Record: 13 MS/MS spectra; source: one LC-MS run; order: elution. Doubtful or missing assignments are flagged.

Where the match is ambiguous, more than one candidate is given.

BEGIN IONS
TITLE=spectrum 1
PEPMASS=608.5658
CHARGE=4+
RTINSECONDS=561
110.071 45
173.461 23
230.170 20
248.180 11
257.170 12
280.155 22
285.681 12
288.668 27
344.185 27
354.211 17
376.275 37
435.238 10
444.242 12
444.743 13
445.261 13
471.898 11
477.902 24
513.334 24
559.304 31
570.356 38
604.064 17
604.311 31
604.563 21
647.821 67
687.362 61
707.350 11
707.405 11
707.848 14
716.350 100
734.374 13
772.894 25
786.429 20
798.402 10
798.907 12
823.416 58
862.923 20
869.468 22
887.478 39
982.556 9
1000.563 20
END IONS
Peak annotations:
110.071: immonium H
230.170: whole tag
257.170: y2^2
285.681: y3^2
354.211: y4^2
376.275: y1
445.261: b2
477.902: y10^3
513.334: y2
559.304: b3
570.356: y3
604.064: parent-H2O^4
604.311: parent-H2O^4 M+1
604.563: parent-H2O^4 M+2
647.821: y9^2
687.362: b4
707.350: y10-H2O^2
707.848: y10-H2O^2 M+1
716.350: y10^2
734.374: b11^2
772.894: y11^2
786.429: b5
798.402: b12^2
798.907: b12^2 M+1
823.416: y12^2
862.923: b13^2
869.468: b6-H2O
887.478: b6
982.556: b7-H2O
1000.563: b7
Top hit: (+229.16)-SQNQVTIHSQDQEHGHK(+229.16) [99%]

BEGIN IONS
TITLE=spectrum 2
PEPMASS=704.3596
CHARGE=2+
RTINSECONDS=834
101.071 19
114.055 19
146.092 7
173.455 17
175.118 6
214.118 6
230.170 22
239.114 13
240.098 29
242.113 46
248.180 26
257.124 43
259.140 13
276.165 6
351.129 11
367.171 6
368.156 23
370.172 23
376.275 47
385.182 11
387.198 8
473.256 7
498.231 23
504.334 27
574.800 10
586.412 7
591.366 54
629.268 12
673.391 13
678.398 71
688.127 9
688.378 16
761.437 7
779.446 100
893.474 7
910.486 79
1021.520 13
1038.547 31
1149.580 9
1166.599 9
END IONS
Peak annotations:
101.071: immonium Q
114.055: b1
214.118: a2
230.170: whole tag
242.113: b2
257.124: int(QQ)
370.172: b3
376.275: y1
385.182: int(QQQ)
498.231: b4
504.334: y2
574.800: y8-H2O^2
591.366: y3
629.268: b5
678.398: y4
761.437: y5-H2O
779.446: y5
910.486: y6
1021.520: y7-NH3
1038.547: y7
1149.580: y8-NH3
1166.599: y8
Top hit: (+42.01)-AQQQMTSSQK(+229.16) [99%]

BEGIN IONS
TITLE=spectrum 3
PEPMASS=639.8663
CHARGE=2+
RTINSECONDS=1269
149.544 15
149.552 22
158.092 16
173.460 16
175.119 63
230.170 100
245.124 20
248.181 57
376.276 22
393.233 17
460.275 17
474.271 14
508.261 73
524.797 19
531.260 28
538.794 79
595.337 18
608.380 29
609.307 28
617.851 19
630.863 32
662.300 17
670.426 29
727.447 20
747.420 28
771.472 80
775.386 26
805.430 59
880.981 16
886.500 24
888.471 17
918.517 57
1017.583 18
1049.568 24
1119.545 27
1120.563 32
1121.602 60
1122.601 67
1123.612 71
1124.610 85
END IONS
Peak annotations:
158.092: y1-NH3
175.119: y1
230.170: whole tag
245.124: y2-NH3
393.233: b1
508.261: b2
609.307: b3
630.863: parent-H2O^2
670.426: y6
771.472: y7
805.430: b5
886.500: y8
918.517: b6
1017.583: b7
Top hit: (+229.16)-YDTPVLVSR [99%]
Looks chimeric with: (+229.16)-GEDMLITGGR (2+), giving b3 531.260, b4 662.300, y7 747.420, b5 775.386, b6 888.471

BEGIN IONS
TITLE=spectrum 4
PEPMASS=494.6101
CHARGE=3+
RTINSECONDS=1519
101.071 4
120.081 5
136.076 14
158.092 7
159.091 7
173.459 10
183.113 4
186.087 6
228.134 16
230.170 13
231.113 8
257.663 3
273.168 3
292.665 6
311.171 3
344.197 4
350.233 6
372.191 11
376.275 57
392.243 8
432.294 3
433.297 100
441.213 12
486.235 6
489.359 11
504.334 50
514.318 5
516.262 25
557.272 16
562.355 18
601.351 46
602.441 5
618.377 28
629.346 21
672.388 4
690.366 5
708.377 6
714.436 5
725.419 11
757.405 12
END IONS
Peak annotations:
101.071: immonium Q
136.076: immonium Y
159.091: immonium W
230.170: whole tag
273.168: y2-NH3^2
376.275: y1
516.262: b3
562.355: y2
601.351: a4
629.346: b4
725.419: y3
757.405: b5
Top hit: (+229.16)-DNGLQYWK(+229.16) [98%]

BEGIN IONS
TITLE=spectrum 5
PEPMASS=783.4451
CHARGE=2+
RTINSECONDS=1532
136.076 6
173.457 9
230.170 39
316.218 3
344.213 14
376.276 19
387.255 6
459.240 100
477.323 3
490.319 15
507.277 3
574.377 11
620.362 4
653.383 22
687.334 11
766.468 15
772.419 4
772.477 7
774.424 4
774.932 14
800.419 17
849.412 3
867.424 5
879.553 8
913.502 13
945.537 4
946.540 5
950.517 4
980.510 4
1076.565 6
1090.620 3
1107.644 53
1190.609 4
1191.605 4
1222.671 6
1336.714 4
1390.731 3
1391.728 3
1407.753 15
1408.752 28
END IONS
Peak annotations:
136.076: immonium Y
230.170: whole tag
316.218: a1
344.213: b1
376.276: y1
459.240: b2
490.319: y2
653.383: y3
687.334: b4
766.468: y4
772.419: a5
774.932: parent-NH3^2
800.419: b5
879.553: y5
913.502: b6
1076.565: b7
1090.620: y7-NH3
1107.644: y7
1190.609: b8
1191.605: b8 M+1
1222.671: y8
Top hit: (+229.16)-NDPMLLYNK(+229.16) [99%]

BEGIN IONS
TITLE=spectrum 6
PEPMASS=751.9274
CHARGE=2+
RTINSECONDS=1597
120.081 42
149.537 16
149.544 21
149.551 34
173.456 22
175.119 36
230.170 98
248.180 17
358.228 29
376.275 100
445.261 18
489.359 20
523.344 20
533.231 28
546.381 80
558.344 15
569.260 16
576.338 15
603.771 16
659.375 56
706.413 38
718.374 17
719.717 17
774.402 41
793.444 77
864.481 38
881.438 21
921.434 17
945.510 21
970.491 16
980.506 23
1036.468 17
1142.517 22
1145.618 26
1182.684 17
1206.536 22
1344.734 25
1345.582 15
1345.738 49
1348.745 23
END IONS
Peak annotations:
120.081: immonium F
230.170: whole tag
358.228: b1
376.275: y1
445.261: b2
523.344: y2
558.344: b3
718.374: b4
881.438: b5
945.510: y5
980.506: b6
1145.618: y7
Top hit: (+229.16)-QSIC(+57.02)YVFK(+229.16) [99%]

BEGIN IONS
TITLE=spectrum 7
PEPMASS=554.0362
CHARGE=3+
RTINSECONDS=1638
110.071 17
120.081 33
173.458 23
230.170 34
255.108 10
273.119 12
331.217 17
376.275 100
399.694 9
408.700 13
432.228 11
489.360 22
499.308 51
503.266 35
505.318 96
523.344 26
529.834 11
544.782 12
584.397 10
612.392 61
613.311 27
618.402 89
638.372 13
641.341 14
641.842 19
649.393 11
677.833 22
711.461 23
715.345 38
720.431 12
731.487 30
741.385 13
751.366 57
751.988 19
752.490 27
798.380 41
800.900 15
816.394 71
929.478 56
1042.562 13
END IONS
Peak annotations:
230.170: whole tag
376.275: y1
489.360: y2
529.834: b5^2
Top hit: (+229.16)-K(+229.16)TLEQLLK(+229.16) [80%] or (+229.16)-K(+229.16)ETQLIIK(+229.16) [5%]
More than one sequence is compatible with the scan.

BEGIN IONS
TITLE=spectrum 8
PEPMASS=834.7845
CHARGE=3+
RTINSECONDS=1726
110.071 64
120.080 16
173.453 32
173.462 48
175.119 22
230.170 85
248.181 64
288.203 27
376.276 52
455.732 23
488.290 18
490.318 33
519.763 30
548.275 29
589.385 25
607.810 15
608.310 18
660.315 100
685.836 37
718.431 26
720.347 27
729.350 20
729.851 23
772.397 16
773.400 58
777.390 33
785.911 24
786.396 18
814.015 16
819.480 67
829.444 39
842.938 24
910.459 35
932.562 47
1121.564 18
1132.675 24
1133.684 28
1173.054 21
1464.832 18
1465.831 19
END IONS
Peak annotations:
110.071: immonium H
120.080: immonium F
230.170: whole tag
376.276: y1
455.732: b8^2
490.318: y2
519.763: b9^2
548.275: b10^2
589.385: y3
660.315: b6
685.836: b12^2
718.431: y4
720.347: b13-H2O^2
729.350: b13^2
729.851: b13^2 M+1
773.400: b7
819.480: y5
910.459: b8
932.562: y6
1132.675: y8
1133.684: y8 M+1
1464.832: y11
1465.831: y11 M+1
Top hit: (+229.16)-SGGGGDIHQGFQSLLTEVNK(+229.16) [99%]

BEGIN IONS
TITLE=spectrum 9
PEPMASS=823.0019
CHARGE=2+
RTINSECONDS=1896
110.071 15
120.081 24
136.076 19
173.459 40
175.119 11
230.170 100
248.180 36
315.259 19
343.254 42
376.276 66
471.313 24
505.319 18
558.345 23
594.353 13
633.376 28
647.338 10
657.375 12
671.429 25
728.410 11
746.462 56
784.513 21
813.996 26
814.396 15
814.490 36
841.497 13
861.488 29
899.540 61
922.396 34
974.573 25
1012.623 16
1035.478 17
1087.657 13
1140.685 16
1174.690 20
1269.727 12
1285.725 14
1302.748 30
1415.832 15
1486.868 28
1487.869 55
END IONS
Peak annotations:
230.170: whole tag
315.259: a1
343.254: b1
376.276: y1
471.313: b2
505.319: y2
558.345: b3
633.376: y3
671.429: b4
746.462: y4
784.513: b5
813.996: parent-H2O^2
814.490: parent-NH3^2
861.488: y5
899.540: b6
974.573: y6
1012.623: b7
1087.657: y7
1140.685: b8
1174.690: y8
1269.727: b9
1285.725: y9-NH3
1302.748: y9
Top hit: (+229.16)-IQSLLDIQEK(+229.16) [99%]

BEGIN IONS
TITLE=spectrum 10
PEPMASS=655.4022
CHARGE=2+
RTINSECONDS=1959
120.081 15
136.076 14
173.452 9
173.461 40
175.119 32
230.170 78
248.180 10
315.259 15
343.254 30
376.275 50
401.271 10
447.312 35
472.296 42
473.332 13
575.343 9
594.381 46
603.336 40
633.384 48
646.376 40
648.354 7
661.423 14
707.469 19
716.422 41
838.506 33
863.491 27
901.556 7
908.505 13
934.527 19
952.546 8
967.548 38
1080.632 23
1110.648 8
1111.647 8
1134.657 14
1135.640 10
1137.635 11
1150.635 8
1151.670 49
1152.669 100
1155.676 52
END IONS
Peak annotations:
120.081: immonium F
230.170: whole tag
315.259: a1
343.254: b1
376.275: y1
447.312: y2
472.296: b2
575.343: a3
594.381: y3
603.336: b3
707.469: y4
716.422: b4
838.506: y5
863.491: b5
934.527: b6
967.548: y6
Top hit: (+229.16)-LEMIFAK(+229.16) [99%]

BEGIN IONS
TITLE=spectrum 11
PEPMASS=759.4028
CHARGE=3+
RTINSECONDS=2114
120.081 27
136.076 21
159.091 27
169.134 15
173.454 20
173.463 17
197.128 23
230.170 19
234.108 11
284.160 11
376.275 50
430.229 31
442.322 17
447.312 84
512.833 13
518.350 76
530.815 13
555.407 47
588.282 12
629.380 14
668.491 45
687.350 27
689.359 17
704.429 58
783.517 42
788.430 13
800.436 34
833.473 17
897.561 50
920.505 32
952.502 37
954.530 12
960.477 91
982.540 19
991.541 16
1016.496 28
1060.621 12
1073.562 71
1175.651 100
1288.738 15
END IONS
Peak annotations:
120.081: immonium F
230.170: whole tag
588.282: b3
687.350: b4
800.436: b5
952.502: y8-CH4SO
982.540: b7-H2O
1016.496: y8
Top hit: (+229.16)-QDDVLISFLPLAHM(+15.99)FER [90%]

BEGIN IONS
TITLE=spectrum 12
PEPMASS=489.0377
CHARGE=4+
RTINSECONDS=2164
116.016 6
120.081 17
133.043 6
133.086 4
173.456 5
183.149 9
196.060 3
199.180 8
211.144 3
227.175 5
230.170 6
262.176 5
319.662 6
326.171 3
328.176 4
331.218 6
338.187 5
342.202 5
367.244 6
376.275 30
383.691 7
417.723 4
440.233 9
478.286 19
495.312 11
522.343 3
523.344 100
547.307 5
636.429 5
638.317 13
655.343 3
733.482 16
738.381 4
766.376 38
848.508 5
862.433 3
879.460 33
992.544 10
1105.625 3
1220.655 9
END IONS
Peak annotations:
120.081: immonium F
133.043: immonium C(cam)
183.149: int(PI-CO)
199.180: int(LI-CO)
211.144: int(PI)
227.175: int(LI)
230.170: whole tag
262.176: y2^2
326.171: int(LDP)
331.218: b1
342.202: int(ILD)
367.244: y4^2
376.275: y1
478.286: b2
523.344: y2
636.429: y3
638.317: b3
733.482: y4
738.381: a4
766.376: b4
848.508: y5
862.433: b5-NH3
879.460: b5
992.544: b6
1105.625: b7
1220.655: b8
Top hit: (+229.16)-TFC(+57.02)QLILDPIFK(+229.16) [99%]

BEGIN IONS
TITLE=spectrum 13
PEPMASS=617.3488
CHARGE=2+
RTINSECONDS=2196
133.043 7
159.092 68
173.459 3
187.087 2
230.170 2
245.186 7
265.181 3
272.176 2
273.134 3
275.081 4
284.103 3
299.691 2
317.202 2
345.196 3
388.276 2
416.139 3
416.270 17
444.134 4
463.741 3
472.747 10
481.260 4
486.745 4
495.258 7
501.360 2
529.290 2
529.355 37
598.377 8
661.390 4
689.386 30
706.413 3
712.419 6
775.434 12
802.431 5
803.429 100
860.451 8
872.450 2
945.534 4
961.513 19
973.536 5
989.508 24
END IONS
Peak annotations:
133.043: immonium C(cam)
159.092: immonium W
230.170: whole tag
245.186: y2
275.081: int(C(+57.02)N)
317.202: b1
388.276: a2
416.270: b2
501.360: a3
529.355: b3
661.390: a4
689.386: b4
775.434: a5
803.429: b5
961.513: a6
989.508: b6
Top hit: (+229.16)-SVLC(+57.02)NWII [99%]

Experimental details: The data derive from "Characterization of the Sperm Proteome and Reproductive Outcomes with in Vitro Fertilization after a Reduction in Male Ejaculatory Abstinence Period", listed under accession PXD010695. Origin (species): Homo sapiens. The sample: material: sperm from semen; clinical group: normal. The peptides result from digestion with trypsin. Data were collected with HCD fragmentation on Orbitrap Fusion.